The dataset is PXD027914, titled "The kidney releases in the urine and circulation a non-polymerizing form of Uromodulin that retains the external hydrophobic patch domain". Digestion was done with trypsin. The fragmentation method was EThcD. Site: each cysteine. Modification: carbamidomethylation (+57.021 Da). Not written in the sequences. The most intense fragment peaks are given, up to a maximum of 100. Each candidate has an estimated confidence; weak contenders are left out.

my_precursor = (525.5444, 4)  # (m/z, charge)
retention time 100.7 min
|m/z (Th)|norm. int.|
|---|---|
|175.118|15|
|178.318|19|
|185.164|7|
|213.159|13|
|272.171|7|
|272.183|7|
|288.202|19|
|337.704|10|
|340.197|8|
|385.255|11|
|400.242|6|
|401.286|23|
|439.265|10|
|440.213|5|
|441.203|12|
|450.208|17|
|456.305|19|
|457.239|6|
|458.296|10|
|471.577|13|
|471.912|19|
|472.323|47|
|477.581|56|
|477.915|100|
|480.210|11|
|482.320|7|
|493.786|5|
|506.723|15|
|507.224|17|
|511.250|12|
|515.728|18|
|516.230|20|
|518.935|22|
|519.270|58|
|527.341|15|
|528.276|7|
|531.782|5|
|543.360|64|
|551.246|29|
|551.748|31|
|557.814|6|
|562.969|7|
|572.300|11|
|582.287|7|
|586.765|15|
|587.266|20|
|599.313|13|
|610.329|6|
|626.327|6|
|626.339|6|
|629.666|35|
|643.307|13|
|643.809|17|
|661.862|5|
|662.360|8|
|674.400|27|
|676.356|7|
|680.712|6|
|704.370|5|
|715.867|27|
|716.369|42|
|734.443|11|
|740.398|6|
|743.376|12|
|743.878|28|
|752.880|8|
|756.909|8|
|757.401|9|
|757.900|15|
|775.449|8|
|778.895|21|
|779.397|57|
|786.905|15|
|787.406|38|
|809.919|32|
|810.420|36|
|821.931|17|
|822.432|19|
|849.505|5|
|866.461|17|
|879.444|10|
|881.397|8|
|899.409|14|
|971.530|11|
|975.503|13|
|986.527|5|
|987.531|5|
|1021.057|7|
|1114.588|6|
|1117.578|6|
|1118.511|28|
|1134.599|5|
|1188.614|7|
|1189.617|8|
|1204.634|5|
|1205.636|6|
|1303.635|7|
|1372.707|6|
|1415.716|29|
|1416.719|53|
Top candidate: VILDYLDHQHVGNPLIPR 90%
Mods: none | Chemical formula: C96H151N27O26 | Bond coverage: 15 of 17
Ion assignments: 175.118 (y1) | 185.164 (a2) | 213.159 (b2) | 272.171 (y2) | 385.255 (y3) | 458.296 (c4) | 482.320 (z4) | 493.786 (z9^2+) | 557.814 (z10^2+) | 572.300 (b15^3+) | 626.327 (c10^2+) | 626.339 (z11^2+) | 629.666 (y16^3+) | 704.370 (c12^2+) | 734.443 (c6) | 740.398 (z13^2+) | 743.878 (b13-18^2+) | 752.880 (b13^2+) | 809.919 (c14^2+) | 810.420 (c14^2+ iso1) | 821.931 (z14^2+) | 822.432 (z14^2+ iso1) | 849.505 (z8) | 866.461 (c15^2+) | 879.444 (z15^2+) | 971.530 (c17^2+) | 986.527 (c8) | 987.531 (c8 iso1) | 1114.588 (c9) | 1372.707 (b12-18)